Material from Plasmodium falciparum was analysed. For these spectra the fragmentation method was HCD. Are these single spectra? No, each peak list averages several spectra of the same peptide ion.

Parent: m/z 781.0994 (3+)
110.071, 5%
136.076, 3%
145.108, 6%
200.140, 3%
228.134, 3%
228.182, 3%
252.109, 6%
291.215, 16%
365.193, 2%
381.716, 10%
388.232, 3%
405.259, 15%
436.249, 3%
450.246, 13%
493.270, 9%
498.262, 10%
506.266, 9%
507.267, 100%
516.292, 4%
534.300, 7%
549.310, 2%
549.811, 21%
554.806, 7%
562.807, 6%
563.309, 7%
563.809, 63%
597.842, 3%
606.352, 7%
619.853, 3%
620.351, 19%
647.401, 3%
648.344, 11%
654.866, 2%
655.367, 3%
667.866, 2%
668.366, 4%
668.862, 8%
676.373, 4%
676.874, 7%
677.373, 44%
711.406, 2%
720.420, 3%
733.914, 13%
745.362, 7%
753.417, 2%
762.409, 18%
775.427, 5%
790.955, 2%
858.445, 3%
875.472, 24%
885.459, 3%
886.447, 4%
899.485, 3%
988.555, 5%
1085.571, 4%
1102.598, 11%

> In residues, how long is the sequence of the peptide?
A total of 16 residues.

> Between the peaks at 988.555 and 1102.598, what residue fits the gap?
It works out to 114.043, which fits asparagine (N) (residue mass 114.043).

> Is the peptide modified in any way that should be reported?
Yes, the peptide has an iTRAQ 4-plex tag on the N-terminus, an iTRAQ 4-plex tag on K2 and an iTRAQ 4-plex tag on K16.

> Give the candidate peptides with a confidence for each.
(itraq4)-TK(itraq4)EDHNLINILNNENK(itraq4)
Confidence in the match: 0.99

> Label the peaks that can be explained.
m/z 110.071: H immonium
m/z 145.108: intact tag
m/z 200.140: int(NL-CO)
m/z 228.134: int(NL)
m/z 252.109: int(HN)
m/z 291.215: y1
m/z 365.193: int(HNL)
m/z 381.716: b4^2
m/z 388.232: y2-NH3
m/z 405.259: y2
m/z 450.246: b5^2
m/z 498.262: b6-H2O^2
m/z 507.267: b6^2
m/z 516.292: y3-H2O
m/z 534.300: y3
m/z 554.806: b7-H2O^2
m/z 563.809: b7^2
m/z 620.351: b8^2
m/z 647.401: b3
m/z 648.344: y4
m/z 668.366: b9-H2O^2
m/z 668.862: b9-NH3^2
m/z 677.373: b9^2
m/z 733.914: b10^2
m/z 745.362: y5-NH3
m/z 775.427: prec-NH3^3
m/z 858.445: y6-NH3
m/z 875.472: y6
m/z 899.485: b5
m/z 988.555: y7
m/z 1085.571: y8-NH3
m/z 1102.598: y8

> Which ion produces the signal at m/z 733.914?
The signal at m/z 733.914 is annotated b10^2: the first 10 residues (TKEDHNLINI), charge 2+.

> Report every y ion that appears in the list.
y1, y2, y3, y4, y6, y7 and y8.